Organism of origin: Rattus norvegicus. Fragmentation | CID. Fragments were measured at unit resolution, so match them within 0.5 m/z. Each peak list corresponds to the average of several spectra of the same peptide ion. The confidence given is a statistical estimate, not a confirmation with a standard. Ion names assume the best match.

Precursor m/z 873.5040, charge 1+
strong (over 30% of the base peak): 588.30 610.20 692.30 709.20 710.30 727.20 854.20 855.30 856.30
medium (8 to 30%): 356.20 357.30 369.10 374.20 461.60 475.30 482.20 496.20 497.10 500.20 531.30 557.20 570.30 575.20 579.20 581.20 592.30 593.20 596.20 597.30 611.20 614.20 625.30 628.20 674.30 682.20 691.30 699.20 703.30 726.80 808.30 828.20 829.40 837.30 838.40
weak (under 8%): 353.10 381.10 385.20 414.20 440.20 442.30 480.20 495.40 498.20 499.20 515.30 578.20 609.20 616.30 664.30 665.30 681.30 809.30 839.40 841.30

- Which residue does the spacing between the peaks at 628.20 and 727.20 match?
  The interval measures 99.00 and matches valine (V), residue mass 99.07.

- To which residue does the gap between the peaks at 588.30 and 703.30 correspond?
  The spacing of 115.00 matches aspartate (D), whose residue mass is 115.03.

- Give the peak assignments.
    374.20 y3 +QVK
  475.30 y4 +T
  588.30 y5 +L
  703.30 y6 +D
  500.20 b5
  628.20 b6 +Q
  727.20 b7 +V
  356.20 y3-H2O
  570.30 y5-H2O
  482.20 b5-H2O
  610.20 b6-H2O
  709.20 b7-H2O
  611.20 b6-H2O isotope
  710.30 b7-H2O isotope

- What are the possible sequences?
  GIDLTQVK (99%)

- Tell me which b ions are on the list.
  b5, b6 and b7.

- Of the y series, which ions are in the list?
  y3, y4, y5 and y6.

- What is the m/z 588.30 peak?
  Identity of m/z 588.30: y5 - the last 5 residues (LTQVK), charge 1+.

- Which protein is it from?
  Dihydrolipoyllysine-residue acetyltransferase component of pyruvate dehydrogenase complex, mitochondrial (Dlat, P08461), residues 355 to 362.